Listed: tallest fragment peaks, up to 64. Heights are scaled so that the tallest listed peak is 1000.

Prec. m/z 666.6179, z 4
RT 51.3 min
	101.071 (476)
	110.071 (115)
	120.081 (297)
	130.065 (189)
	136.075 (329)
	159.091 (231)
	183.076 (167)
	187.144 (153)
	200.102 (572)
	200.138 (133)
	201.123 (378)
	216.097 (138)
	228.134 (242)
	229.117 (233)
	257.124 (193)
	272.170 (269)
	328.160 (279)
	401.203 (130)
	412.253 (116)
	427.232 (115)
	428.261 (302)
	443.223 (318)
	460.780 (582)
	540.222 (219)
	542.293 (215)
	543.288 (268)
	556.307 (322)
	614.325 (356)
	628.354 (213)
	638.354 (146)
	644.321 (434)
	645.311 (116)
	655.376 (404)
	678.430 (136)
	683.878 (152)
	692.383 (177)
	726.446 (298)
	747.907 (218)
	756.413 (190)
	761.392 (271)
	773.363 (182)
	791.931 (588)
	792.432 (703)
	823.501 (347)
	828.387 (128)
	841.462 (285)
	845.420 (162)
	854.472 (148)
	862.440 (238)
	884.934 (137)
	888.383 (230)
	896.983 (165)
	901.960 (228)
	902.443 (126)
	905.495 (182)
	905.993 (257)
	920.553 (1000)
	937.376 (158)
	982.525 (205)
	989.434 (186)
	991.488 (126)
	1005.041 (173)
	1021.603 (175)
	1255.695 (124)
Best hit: INSQLVAQQVAQQYATPPPPKKEK - 99%
Modified residues: none | Intensity explained: 59% | Cleavages seen: 14 of 23 | From protein: RING1 and YY1-binding protein (RYBP, Q8N488) | Position in protein: 57-80 | Organism: Homo sapiens | Measured neutral mass: 2662.442 Da | Order not fixed by the main ion series: I1-N2, S3-Q4, A7-Q8, Y14-A15, P19-K24
Annotated peaks: y6 at 726.446; y7 at 823.501; y7(2+) at 412.253; y8 at 920.553; y8(2+) at 460.780; y9 at 1021.603; y11 at 1255.695; y11(2+) at 628.354; y12(2+) at 692.383; y13(2+) at 756.413; y14(2+) at 791.931; y15(2+) at 841.462; y16(2+) at 905.495; y18(2+) at 1005.041; b2 at 228.134; b4 at 443.223; b5 at 556.307; b6 at 655.376; b8 at 854.472; b9 at 982.525; y16-NH3(2+) at 896.983; b6-NH3 at 638.354; a2 at 200.138; internal AQ at 200.102; internal SQ at 216.097; internal QQ at 257.124; internal AQQ at 328.160; internal VAQQ at 427.232; Imm-Q at 101.071; Imm-Y at 136.075; y14(2+)+i at 792.432; y16(2+)+i at 905.993

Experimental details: The specimen is from Homo sapiens. Recorded for this sample: extract: whole proteome; method: triplex SILAC (light/medium/heavy), basic reversed-phase fractionation, Q Exactive; silac mix: light lenalidomide 1 uM, medium lenalidomide 10 uM, heavy DMSO; fraction: 14. Peptides were produced with trypsin as the protease. Fragmented using HCD.